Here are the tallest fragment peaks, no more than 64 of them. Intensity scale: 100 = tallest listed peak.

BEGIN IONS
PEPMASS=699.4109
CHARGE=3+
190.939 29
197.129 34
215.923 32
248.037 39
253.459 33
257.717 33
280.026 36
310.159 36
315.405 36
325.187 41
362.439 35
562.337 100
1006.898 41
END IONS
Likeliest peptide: TVKAQRPITGASLDLIKER
Match probability: 0.60
Peak assignments:
b11++	562.337

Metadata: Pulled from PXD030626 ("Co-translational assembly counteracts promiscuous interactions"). Origin (species): Saccharomyces cerevisiae. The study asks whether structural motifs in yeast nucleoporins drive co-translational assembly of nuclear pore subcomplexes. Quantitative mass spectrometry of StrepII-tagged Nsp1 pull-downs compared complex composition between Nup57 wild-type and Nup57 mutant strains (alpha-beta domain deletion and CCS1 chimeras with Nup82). Strep-Tactin affinity pull-down eluates reduced (TCEP), alkylated (IAA), S-trap tryptic digestion, OASIS desalting; nano-LC C18 (50 cm) 90 min gradient, data-dependent HCD on Orbitrap Fusion Lumos. The sample: material: affinity pull-down eluate. The proteins were cleaved with trypsin. What were the spectra measured on? Orbitrap Fusion Lumos. Fragments with a clear isotope pattern were recalculated as singly charged ions.